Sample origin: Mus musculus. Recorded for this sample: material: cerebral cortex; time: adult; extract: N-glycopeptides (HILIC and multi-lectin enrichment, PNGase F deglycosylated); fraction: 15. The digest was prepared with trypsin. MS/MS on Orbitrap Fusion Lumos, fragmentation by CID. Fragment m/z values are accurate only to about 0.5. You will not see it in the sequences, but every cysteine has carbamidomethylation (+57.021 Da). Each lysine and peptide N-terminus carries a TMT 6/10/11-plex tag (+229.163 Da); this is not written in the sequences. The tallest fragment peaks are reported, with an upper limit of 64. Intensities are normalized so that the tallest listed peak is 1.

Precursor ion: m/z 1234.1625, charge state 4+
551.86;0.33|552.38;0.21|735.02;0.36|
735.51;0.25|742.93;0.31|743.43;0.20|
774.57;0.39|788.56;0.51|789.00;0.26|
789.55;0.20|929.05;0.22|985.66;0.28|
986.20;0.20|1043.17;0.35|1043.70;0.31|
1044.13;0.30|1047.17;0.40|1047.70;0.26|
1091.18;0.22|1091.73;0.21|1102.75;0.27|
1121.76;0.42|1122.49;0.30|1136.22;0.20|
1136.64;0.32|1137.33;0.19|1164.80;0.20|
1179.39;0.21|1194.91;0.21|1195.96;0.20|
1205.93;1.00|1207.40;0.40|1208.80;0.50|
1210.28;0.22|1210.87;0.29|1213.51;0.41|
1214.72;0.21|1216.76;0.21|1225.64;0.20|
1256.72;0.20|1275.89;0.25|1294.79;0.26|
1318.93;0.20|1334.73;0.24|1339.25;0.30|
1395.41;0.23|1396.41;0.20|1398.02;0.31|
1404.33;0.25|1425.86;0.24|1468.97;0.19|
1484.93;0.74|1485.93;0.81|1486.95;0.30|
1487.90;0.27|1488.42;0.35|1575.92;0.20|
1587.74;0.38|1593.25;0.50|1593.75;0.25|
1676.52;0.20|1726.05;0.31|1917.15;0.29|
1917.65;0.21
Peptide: EDFELQLNKPLALDSVFSTSLWGGMLVPIGDKPSSIADR
Assignment confidence: high, 90%
Other contenders: none found
Share of listed intensity explained: 26%; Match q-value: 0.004; From protein: Sorting and assembly machinery component 50 homolog (Samm50, Q8BGH2); Organism: Mus musculus
Interpreted peaks:
y8(2+) 551.86
y12(2+) 742.93
b9(2+) 788.56
b12(2+) 929.05
b13(2+) 985.66
b14(2+) 1043.17
y8 1102.75
b16(2+) 1136.64
y20(2+) 1164.80
y10-H2O 1256.72
b19-H2O(2+) 1294.79
y12 1484.93
y12 iso1 1485.93
b9 1575.92